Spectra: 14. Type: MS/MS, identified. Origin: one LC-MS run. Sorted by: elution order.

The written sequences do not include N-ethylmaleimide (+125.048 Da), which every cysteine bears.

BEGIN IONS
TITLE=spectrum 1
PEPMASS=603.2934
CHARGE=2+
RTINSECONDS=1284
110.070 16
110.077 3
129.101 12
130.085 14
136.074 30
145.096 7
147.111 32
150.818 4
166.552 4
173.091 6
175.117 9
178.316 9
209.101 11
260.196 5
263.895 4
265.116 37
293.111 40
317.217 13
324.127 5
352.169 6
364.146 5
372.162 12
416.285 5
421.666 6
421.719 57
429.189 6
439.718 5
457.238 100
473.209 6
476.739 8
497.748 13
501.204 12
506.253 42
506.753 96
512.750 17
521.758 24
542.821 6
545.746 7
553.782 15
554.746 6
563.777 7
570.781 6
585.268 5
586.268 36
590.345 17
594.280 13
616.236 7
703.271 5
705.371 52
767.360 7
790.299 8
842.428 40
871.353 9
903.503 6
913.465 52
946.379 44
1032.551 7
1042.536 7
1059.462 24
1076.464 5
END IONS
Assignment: YEAHDSSVGIK (99%)
Identified fragments: {"147.111": "y1", "260.196": "y2", "317.217": "y3", "416.285": "y4", "590.345": "y6", "705.371": "y7", "842.428": "y8", "421.719": "y8++", "913.465": "y9", "457.238": "y9++", "521.758": "y10++", "293.111": "b2", "364.146": "b3", "501.204": "b4", "616.236": "b5", "703.271": "b6", "790.299": "b7", "946.379": "b9", "1059.462": "b10", "129.101": "y1-H2O", "130.085": "y1-NH3", "512.750": "y10-H2O++", "871.353": "b8-H2O", "265.116": "a2", "473.209": "a4", "594.280": "precursor-H2O++", "209.101": "internal-AH", "324.127": "internal-AHD", "110.070": "Imm-H", "136.074": "Imm-Y"}

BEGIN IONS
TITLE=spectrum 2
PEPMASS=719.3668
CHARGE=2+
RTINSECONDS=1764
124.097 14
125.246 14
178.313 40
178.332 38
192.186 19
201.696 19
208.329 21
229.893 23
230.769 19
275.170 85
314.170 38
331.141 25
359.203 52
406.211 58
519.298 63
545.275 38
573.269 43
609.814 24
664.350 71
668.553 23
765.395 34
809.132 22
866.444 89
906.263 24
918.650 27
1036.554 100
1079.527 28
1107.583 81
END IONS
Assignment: AMQAGLTTPAHPSR (90%)
Identified fragments: {"359.203": "y3", "664.350": "y6", "765.395": "y7", "866.444": "y8", "1036.554": "y10", "1107.583": "y11", "331.141": "b3", "1079.527": "b11", "609.814": "y12-NH3++"}

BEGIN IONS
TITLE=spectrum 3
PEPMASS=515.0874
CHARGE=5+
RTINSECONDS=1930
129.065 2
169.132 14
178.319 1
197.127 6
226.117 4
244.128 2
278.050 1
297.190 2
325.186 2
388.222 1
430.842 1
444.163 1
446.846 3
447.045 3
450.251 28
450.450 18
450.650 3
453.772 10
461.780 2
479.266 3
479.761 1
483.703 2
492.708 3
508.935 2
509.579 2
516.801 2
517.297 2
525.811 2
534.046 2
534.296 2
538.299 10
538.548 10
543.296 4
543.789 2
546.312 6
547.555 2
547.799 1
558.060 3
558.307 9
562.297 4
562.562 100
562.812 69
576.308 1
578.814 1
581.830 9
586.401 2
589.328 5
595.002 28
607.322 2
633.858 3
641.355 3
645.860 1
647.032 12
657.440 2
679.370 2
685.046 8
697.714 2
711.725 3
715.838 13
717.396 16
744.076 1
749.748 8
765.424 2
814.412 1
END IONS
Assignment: GAPVPPNGVPRPAAQAGQPPQRRPR (99%)
Identified fragments: {"453.772": "y7++", "546.312": "y9++", "581.830": "y10++", "388.222": "y10+++", "645.860": "y11++", "765.424": "y14++", "595.002": "y16+++", "647.032": "y18+++", "685.046": "y19+++", "717.396": "y20+++", "749.748": "y21+++", "129.065": "b2", "226.117": "b3", "325.186": "b4", "641.355": "b14++", "297.190": "a4", "562.297": "internal-PVPPNG"}

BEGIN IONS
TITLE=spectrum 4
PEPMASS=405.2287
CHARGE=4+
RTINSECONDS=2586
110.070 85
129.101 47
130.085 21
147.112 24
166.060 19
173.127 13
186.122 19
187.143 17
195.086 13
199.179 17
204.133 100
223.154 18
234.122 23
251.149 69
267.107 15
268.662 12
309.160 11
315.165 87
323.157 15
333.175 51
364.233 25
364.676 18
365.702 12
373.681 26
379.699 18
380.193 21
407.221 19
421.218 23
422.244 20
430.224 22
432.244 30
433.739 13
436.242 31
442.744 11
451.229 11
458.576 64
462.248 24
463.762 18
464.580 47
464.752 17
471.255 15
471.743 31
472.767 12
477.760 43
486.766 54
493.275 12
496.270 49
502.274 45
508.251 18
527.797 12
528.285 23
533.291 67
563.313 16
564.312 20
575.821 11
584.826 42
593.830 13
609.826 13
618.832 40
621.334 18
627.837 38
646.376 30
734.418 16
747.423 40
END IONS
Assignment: LLHEALGHTITVEGK (99%)
Identified fragments: {"147.112": "y1", "204.133": "y2", "333.175": "y3", "432.244": "y4", "533.291": "y5", "646.376": "y6", "747.423": "y7", "442.744": "y8++", "471.255": "y9++", "527.797": "y10++", "563.313": "y11++", "627.837": "y12++", "464.580": "y13+++", "502.274": "y14+++", "364.233": "b3", "493.275": "b4", "564.312": "b5", "734.418": "b7", "436.242": "b8++", "486.766": "b9++", "593.830": "b11++", "129.101": "y1-H2O", "130.085": "y1-NH3", "186.122": "y2-H2O", "315.165": "y3-H2O", "365.702": "y7-NH3++", "433.739": "y8-H2O++", "462.248": "y9-H2O++", "618.832": "y12-H2O++", "477.760": "b9-H2O++", "584.826": "b11-H2O++", "199.179": "a2", "195.086": "internal-GH", "223.154": "internal-LH-CO", "251.149": "internal-LH", "267.107": "internal-HE", "380.193": "internal-LHE", "451.229": "internal-LHEA", "110.070": "Imm-H"}

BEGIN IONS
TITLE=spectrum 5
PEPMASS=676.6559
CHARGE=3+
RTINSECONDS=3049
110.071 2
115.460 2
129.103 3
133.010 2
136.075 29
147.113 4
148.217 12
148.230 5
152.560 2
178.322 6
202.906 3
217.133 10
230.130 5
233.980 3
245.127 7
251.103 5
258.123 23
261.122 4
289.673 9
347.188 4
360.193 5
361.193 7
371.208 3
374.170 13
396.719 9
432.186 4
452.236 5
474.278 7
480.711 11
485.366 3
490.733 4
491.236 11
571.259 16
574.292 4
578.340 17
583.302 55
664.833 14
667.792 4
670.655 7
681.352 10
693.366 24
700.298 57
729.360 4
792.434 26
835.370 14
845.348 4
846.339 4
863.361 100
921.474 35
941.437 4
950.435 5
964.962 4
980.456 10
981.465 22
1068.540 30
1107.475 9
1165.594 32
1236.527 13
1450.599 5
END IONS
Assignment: RQNGDEYPFEVDQFRK (99%)
Identified fragments: {"147.113": "y1", "578.340": "y4", "289.673": "y4++", "693.366": "y5", "347.188": "y5++", "792.434": "y6", "396.719": "y6++", "921.474": "y7", "1068.540": "y8", "1165.594": "y9", "583.302": "y9++", "664.833": "y10++", "729.360": "y11++", "571.259": "b5", "700.298": "b6", "863.361": "b7", "432.186": "b7++", "480.711": "b8++", "1107.475": "b9", "1236.527": "b10", "941.437": "b15++", "129.103": "y1-H2O", "217.133": "y3-NH3++", "452.236": "y7-H2O++", "574.292": "y9-H2O++", "845.348": "b7-H2O", "846.339": "b7-NH3", "371.208": "a3", "835.370": "a7", "670.655": "precursor-H2O+++", "245.127": "internal-PF", "261.122": "internal-YP", "374.170": "internal-PFE", "136.075": "Imm-Y"}

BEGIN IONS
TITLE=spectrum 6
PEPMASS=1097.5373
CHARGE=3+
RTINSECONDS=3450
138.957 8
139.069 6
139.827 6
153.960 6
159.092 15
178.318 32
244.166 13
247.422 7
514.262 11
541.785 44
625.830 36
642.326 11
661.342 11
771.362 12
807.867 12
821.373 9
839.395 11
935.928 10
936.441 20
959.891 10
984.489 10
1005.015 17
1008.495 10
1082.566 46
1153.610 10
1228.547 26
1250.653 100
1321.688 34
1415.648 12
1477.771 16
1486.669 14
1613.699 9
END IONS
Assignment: DRIEQEGPSSEWAGASIGVAPAPGTQQQQAPK (90%)
Identified fragments: {"244.166": "y2", "1082.566": "y10", "541.785": "y10++", "1153.610": "y11", "1250.653": "y12", "625.830": "y12++", "1321.688": "y13", "661.342": "y13++", "1477.771": "y15", "514.262": "b4", "642.326": "b5", "771.362": "b6", "1228.547": "b11", "1613.699": "b15", "935.928": "b18++", "1415.648": "b28-H2O++", "159.092": "Imm-W"}

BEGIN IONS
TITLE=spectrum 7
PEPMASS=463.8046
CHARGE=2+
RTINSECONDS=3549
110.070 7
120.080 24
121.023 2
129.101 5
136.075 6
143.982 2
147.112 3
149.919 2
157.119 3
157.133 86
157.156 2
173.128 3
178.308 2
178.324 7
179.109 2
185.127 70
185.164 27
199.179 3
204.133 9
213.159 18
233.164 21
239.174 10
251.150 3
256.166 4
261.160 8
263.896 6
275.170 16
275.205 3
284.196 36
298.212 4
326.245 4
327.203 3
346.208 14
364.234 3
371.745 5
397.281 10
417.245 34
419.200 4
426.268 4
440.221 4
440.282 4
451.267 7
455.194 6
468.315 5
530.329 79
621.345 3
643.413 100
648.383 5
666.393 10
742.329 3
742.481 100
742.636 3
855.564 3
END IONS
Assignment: ALVILAAAGK (99%)
Identified fragments: {"147.112": "y1", "204.133": "y2", "275.170": "y3", "346.208": "y4", "417.245": "y5", "530.329": "y6", "643.413": "y7", "742.481": "y8", "371.745": "y8++", "855.564": "y9", "185.127": "b2", "284.196": "b3", "397.281": "b4", "129.101": "y1-H2O", "157.133": "a2", "185.164": "internal-LV-CO", "213.159": "internal-LV", "256.166": "internal-LAA", "298.212": "internal-ILA", "326.245": "internal-LVI", "327.203": "internal-LAAA"}

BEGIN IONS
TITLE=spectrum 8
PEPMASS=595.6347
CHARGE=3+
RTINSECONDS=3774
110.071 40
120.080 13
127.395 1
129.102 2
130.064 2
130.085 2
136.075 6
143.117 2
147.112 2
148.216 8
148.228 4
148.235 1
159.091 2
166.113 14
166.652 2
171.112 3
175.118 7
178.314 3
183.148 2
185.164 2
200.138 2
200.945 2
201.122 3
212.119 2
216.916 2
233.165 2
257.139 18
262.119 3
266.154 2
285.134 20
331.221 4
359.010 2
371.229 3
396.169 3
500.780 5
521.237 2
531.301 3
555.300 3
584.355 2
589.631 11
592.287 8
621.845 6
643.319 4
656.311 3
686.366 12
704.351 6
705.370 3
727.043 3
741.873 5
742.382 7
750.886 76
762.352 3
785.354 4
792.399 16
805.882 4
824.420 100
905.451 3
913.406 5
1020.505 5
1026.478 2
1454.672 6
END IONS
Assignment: HFEELEQLVEAERR (99%)
Identified fragments: {"175.118": "y1", "331.221": "y2", "166.113": "y2++", "531.301": "y4", "266.154": "y4++", "500.780": "y8++", "621.845": "y10++", "686.366": "y11++", "750.886": "y12++", "824.420": "y13++", "285.134": "b2", "656.311": "b5", "785.354": "b6", "913.406": "b7", "1026.478": "b8", "1454.672": "b12", "805.882": "b13++", "643.319": "y5-NH3", "742.382": "y6-NH3", "741.873": "y12-H2O++", "396.169": "b3-H2O", "257.139": "a2", "589.631": "precursor-H2O+++", "110.071": "Imm-H", "120.080": "Imm-F"}

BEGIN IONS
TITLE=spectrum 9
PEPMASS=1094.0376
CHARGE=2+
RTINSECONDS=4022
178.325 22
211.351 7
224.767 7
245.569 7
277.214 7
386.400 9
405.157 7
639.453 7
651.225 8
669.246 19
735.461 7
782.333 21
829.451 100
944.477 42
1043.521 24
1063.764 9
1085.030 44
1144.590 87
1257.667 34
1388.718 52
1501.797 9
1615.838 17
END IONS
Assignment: QAEGGEGGIMITVDPVTGAQTR (90%)
Identified fragments: {"829.451": "y8", "944.477": "y9", "1144.590": "y11", "1257.667": "y12", "1388.718": "y13", "1501.797": "y14", "1615.838": "y16", "669.246": "b8-NH3", "782.333": "b9-NH3", "1085.030": "precursor-H2O++"}

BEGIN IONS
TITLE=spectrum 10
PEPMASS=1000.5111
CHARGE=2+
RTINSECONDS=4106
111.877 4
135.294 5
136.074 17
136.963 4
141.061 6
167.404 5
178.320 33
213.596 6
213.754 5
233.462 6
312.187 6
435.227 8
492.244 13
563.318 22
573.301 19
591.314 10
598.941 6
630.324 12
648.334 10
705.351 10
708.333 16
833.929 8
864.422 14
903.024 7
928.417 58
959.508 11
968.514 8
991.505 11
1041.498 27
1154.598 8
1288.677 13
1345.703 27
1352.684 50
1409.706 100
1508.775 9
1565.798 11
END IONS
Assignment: GLYTGVGPTLIGYSM(+15.99)QGAAK (90%)
Identified fragments: {"708.333": "y7", "928.417": "y9", "1041.498": "y10", "1352.684": "y13", "1409.706": "y14", "705.351": "y14++", "1508.775": "y15", "1565.798": "y16", "833.929": "y17++", "435.227": "b4", "492.244": "b5", "591.314": "b6", "648.334": "b7", "864.422": "y9-CH4SO", "1345.703": "y14-CH4SO", "573.301": "b6-H2O", "630.324": "b7-H2O", "563.318": "a6", "968.514": "precursor-CH4SO++", "991.505": "precursor-H2O++", "136.074": "Imm-Y"}

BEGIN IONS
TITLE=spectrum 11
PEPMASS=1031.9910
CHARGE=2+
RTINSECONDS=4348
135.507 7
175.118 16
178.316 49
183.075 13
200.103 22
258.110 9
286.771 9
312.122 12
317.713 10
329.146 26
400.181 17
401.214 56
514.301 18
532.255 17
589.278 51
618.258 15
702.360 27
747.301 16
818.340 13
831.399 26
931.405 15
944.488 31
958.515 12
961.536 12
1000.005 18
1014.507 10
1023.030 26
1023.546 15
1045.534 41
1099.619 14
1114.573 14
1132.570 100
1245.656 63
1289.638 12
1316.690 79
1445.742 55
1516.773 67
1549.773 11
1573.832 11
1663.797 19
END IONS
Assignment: AQEAM(+15.99)AEALSTLELGMPER (99%)
Identified fragments: {"175.118": "y1", "401.214": "y3", "532.255": "y4", "589.278": "y5", "702.360": "y6", "831.399": "y7", "944.488": "y8", "1045.534": "y9", "1132.570": "y10", "1245.656": "y11", "1316.690": "y12", "1445.742": "y13", "1516.773": "y14", "1663.797": "y15", "200.103": "b2", "329.146": "b3", "400.181": "b4", "618.258": "b6", "747.301": "b7", "818.340": "b8", "931.405": "b9", "1114.573": "y10-H2O", "183.075": "b2-NH3", "312.122": "b3-NH3", "258.110": "internal-QE"}

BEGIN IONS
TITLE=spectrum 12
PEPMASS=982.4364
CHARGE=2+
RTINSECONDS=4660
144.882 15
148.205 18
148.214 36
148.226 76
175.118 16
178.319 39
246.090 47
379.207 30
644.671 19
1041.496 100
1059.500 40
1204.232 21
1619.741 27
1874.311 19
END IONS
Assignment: MNVDTDTQWAYM(+15.99)IGFR (90%)
Identified fragments: {"175.118": "y1", "379.207": "y3", "1059.500": "y8", "246.090": "b2"}

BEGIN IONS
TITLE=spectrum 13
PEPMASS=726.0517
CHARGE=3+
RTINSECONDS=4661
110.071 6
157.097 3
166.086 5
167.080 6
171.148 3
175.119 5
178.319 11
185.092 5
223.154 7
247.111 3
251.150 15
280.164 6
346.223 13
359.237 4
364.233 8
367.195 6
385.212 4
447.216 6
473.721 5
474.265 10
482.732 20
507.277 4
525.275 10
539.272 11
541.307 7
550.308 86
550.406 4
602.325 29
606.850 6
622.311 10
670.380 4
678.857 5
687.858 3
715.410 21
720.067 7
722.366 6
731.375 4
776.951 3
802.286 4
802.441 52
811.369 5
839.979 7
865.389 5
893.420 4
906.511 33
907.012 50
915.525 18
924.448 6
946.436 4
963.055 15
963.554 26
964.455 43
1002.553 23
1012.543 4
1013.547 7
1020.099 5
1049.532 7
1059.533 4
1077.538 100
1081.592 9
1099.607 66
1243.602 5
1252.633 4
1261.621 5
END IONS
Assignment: VM(+15.99)TPHPDVALPSLSIQDALR (99%)
Identified fragments: {"175.119": "y1", "359.237": "y3", "474.265": "y4", "602.325": "y5", "715.410": "y6", "802.441": "y7", "915.525": "y8", "1002.553": "y9", "1099.607": "y10", "550.308": "y10++", "606.850": "y11++", "247.111": "b2", "893.420": "b8", "447.216": "b8++", "964.455": "b9", "482.732": "b9++", "1077.538": "b10", "539.272": "b10++", "1261.621": "b12", "687.858": "b13++", "731.375": "b14++", "1081.592": "y10-H2O", "541.307": "y10-H2O++", "946.436": "b9-H2O", "473.721": "b9-H2O++", "1013.547": "b10-CH4SO", "1059.533": "b10-H2O", "1243.602": "b12-H2O", "622.311": "b12-H2O++", "678.857": "b13-H2O++", "722.366": "b14-H2O++", "157.097": "internal-PS-CO", "167.080": "internal-PS-H2O", "185.092": "internal-PS", "110.071": "Imm-H"}

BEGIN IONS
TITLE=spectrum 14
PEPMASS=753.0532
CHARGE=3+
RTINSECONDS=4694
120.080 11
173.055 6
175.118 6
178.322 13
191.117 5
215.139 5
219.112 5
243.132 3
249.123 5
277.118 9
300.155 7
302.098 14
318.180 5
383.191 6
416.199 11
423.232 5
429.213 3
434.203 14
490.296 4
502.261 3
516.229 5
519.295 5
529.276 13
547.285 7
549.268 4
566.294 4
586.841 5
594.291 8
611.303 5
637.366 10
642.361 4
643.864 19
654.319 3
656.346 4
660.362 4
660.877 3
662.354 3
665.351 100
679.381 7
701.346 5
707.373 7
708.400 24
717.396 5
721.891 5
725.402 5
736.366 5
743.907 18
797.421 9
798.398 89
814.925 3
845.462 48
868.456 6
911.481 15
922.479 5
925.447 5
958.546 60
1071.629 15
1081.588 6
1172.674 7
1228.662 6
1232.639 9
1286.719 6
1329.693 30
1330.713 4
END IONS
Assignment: GDEITIDALPPNVYVFHAGTK (90%)
Identified fragments: {"922.479": "y8", "1232.639": "y11", "1329.693": "y12", "665.351": "y12++", "721.891": "y13++", "814.925": "y15++", "173.055": "b2", "302.098": "b3", "516.229": "b5", "656.346": "y12-H2O++", "611.303": "b6-H2O", "300.155": "internal-IDA", "120.080": "Imm-F"}
Looks chimeric with: AFNTILHAFTTLR/2 at m/z 752.92, with y1 175.118, b2 219.112, b4 434.203, y4 490.296, b5 547.285, y5 637.366, y6 708.400, y7 845.462, y8 958.546, y9 1071.629, y10 1172.674, y11 1286.719, b12 1330.713

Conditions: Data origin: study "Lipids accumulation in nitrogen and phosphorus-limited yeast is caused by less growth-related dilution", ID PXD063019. Species listed for the study: Yarrowia lipolytica and Rhodotorula toruloides. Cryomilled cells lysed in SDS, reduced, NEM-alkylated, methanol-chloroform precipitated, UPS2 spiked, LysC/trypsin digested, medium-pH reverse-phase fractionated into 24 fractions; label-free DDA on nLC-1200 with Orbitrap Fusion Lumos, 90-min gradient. Conditions of this sample: strain: IFO0880; material: cells; method: label-free data-dependent acquisition, Orbitrap Fusion Lumos. The protease used was trypsin. How were the ions fragmented? By HCD.